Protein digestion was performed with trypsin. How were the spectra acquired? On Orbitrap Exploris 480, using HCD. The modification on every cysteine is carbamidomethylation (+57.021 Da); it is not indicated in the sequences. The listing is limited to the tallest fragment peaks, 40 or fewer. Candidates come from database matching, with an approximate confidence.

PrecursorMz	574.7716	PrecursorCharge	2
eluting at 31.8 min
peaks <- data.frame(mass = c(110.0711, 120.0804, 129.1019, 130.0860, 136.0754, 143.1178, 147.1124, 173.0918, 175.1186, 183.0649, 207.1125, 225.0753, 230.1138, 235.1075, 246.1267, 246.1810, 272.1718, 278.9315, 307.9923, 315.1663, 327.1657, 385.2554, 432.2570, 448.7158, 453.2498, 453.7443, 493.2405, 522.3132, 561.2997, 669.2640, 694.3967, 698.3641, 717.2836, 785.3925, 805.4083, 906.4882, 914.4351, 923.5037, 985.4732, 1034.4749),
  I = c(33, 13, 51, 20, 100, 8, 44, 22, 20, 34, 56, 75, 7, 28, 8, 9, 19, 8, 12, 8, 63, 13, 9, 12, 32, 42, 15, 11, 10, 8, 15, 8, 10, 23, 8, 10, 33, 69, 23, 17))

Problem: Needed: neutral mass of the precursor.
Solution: (m/z − 1.00728) × 2 = 1147.529 Da.

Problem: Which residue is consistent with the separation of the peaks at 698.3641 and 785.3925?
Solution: The peaks are 87.0284 apart, matching serine (S) with residue mass 87.0320.

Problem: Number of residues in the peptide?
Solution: The peptide is 9 residues long.

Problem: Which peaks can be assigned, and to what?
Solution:
m/z 147.1124: y1
m/z 246.1810: y2
m/z 432.2570: y3
m/z 561.2997: y4
m/z 698.3641: y5
m/z 785.3925: y6
m/z 914.4351: y7
m/z 985.4732: y8
m/z 493.2405: y8^2
m/z 235.1075: b2
m/z 717.2836: b6
m/z 129.1019: y1-H2O
m/z 130.0860: y1-NH3
m/z 448.7158: y7-H2O^2
m/z 207.1125: a2
m/z 110.0711: immonium H
m/z 136.0754: immonium Y

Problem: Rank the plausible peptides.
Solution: YAESHEWVK
How sure: almost certain

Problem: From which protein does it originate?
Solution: Glycine cleavage system H protein (LOC107924637, A0A1U8LB88, Gossypium hirsutum), residues 41 to 49 (not unique: other genes encoding it, 8).

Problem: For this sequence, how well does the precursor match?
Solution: Referenced to the computed m/z of 574.7722, the error is -1.0 ppm.

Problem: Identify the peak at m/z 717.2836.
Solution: The m/z 717.2836 peak is b6, meaning the first 6 residues (YAESHE), charge 1+.

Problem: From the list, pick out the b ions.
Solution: b2 and b6.